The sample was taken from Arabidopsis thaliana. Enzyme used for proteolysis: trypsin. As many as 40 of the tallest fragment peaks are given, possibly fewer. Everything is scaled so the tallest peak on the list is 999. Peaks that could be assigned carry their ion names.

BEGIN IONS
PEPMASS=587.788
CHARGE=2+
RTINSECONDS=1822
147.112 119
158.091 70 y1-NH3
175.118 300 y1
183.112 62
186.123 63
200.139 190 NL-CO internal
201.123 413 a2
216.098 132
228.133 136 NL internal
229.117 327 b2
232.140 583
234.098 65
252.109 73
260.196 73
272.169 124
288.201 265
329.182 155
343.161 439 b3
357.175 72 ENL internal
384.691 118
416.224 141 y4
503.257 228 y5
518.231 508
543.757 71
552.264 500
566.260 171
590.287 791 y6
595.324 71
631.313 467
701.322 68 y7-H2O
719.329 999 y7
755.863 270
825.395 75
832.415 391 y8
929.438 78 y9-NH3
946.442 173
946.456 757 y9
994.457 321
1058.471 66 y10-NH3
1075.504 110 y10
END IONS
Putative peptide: VENLESSGPSR (confident)
Modifications: none; Chemical formula: C47H79N15O20; Cleavages seen: 8 of 10; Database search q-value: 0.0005; Precursor neutral mass: 1173.561 Da; Residues the ladder does not order: G8-S10